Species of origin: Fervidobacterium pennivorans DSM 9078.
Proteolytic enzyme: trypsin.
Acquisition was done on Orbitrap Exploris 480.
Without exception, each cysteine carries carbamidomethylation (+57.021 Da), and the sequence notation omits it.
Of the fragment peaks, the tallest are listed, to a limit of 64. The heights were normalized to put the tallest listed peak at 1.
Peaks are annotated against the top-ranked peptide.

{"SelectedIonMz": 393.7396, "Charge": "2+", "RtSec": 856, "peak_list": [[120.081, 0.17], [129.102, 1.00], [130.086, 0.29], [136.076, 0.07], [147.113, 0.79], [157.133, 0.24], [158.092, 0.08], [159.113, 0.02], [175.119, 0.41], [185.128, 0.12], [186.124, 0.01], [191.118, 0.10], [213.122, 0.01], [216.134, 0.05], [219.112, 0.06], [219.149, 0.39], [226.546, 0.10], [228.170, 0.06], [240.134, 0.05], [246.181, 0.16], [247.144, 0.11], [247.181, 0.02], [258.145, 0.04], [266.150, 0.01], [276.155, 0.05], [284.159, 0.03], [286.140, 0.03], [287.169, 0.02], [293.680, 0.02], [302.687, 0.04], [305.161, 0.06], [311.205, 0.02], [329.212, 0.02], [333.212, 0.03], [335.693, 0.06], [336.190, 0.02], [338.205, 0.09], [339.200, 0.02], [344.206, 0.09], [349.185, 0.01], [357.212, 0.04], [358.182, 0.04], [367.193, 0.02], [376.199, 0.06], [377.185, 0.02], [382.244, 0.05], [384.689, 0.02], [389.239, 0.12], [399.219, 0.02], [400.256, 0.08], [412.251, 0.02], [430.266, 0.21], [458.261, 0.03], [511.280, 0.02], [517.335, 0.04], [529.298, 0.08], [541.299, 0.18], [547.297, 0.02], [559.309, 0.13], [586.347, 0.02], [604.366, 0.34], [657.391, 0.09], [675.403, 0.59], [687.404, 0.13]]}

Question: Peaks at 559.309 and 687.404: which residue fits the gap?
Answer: A difference of 128.095 is observed; it matches lysine (K), residue mass 128.095.

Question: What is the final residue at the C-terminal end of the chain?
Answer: K, that is, lysine.

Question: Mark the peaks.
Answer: y1 +K (147.113); y2 +V (246.181); y3 +S (333.212); y4 +P (430.266); y5 +E (559.309); y6 +K (687.404); y6(2+) (344.206); b2 +VK (228.170); b3 +E (357.212); b5 +PS (541.299); y1-18 (129.102); y1-17 (130.086); y4-18 (412.251); y6-17(2+) (335.693); b3-18 (339.200); int. PSV-18 (266.150); int. PSV (284.159)

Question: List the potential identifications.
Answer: VKEPSVK [99%]

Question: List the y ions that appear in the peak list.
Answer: y1, y2, y3, y4, y5 and y6.

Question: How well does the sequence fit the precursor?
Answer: m/z calculated: 393.7396. Resulting error: -0.1 ppm.

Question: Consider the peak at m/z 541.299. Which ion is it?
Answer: Peak m/z 541.299 -> b5: the first 5 residues (VKEPS), charge 1+.

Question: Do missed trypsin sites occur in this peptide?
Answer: The sequence shows 1: after K2.